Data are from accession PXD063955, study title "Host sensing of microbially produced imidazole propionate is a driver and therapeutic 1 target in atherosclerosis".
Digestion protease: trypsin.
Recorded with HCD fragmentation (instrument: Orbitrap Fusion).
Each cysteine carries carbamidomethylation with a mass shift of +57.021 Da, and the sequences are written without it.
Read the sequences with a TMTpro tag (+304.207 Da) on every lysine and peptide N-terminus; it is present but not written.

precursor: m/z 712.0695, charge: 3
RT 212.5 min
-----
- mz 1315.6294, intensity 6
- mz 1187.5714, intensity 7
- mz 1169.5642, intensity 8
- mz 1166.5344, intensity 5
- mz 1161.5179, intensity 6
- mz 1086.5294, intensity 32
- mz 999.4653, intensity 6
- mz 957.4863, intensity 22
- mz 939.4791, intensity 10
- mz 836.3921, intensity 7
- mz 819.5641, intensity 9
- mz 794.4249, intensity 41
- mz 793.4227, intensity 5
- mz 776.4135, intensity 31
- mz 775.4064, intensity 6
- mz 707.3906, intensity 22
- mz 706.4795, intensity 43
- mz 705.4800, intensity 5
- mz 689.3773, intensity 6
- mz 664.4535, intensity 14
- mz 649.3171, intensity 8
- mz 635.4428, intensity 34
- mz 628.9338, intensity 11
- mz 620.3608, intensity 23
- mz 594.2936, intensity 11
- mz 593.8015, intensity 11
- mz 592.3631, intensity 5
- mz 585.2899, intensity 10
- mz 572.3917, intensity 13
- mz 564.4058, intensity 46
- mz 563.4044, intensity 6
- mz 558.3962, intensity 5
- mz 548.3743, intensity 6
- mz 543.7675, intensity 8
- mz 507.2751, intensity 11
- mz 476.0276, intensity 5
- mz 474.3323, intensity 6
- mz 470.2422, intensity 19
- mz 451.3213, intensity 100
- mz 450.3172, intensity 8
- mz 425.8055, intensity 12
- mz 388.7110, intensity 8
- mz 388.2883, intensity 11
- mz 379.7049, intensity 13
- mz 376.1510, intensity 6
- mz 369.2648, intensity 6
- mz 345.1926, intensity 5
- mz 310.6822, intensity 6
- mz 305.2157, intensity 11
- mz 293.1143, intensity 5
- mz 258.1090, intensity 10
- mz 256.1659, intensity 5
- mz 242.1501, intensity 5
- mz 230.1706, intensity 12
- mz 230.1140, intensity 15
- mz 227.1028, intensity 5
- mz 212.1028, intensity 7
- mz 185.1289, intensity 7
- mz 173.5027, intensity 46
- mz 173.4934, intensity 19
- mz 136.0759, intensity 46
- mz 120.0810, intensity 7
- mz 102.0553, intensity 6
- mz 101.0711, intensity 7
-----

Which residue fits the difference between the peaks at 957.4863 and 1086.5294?
The separation is 129.0431, consistent with glutamate (E) at residue mass 129.0426.

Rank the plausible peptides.
DSISSYETQIAALK
How sure: 99%
Next best: n/a

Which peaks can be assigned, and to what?
101.07 (immonium Q); 102.06 (immonium E); 136.08 (immonium Y); 185.13 (int. IA); 212.10 (int. TQ-H2O); 230.11 (int. TQ); 242.15 (int. QI); 256.17 (int. IAA); 293.11 (int. YE); 305.22 (whole tag); 451.32 (y1); 507.28 (b2); 564.41 (y2); 592.36 (a3); 620.36 (b3); 635.44 (y3); 689.38 (b4-H2O); 706.48 (y4); 707.39 (b4); 776.41 (b5-H2O); 794.42 (b5); 819.56 (y5); 939.48 (b6-H2O); 957.49 (b6); 1086.53 (b7); 1169.56 (b8-H2O); 1187.57 (b8); 1315.63 (b9)